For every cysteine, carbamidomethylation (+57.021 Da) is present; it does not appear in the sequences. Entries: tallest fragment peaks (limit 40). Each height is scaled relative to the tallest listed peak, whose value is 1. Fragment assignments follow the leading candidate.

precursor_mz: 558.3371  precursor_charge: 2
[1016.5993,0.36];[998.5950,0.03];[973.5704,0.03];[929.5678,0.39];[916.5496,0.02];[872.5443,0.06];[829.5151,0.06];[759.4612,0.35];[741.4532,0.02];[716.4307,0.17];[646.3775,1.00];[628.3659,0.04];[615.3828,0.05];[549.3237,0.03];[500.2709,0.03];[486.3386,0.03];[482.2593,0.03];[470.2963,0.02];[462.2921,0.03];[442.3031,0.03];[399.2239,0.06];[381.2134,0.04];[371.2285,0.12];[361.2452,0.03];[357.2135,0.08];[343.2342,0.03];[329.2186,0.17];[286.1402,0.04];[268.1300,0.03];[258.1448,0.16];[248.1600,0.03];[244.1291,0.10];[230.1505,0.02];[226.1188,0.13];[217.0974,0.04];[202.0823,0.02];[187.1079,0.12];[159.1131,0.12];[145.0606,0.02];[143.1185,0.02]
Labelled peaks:
y2: 248.1600
y3: 361.2452
y4: 462.2921
y5: 549.3237
y6: 646.3775
y7: 759.4612
y8: 872.5443
y9: 929.5678
y10: 1016.5993
b2: 187.1079
b3: 244.1291
b4: 357.2135
b5: 470.2963
y2-H2O: 230.1505
y3-H2O: 343.2342
y6-H2O: 628.3659
y7-H2O: 741.4532
y7-H2O²⁺: 371.2285
y10-H2O: 998.5950
b3-H2O: 226.1188
a2: 159.1131
a4: 329.2186
a5: 442.3031
internal-SG: 145.0606
internal-SGL: 258.1448
internal-PST-H2O: 268.1300
internal-PST: 286.1402
internal-LPST: 399.2239
internal-PSTIT: 500.2709
Suggested sequence: VSGLLPSTITK (near certain)
Mods: none
Share of listed intensity explained: 88%
Source protein: Nuclear pore complex protein Nup153 (LOC113506133, A0A7E5WVF1)
Observed mass: 1114.660 Da
Order not fixed by the main ion series: T10-K11

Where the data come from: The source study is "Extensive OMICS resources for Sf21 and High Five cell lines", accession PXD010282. Species in the dataset: Spodoptera frugiperda and Trichoplusia ni. Sample conditions: strain: High Five; material: cells; extract: tryptic peptides, high pH reversed-phase prefractionated; method: MaxQuant Andromeda peak list, HCD FTMS. Proteolysis: trypsin. The software merged each recognised isotope cluster into one peak at charge 1.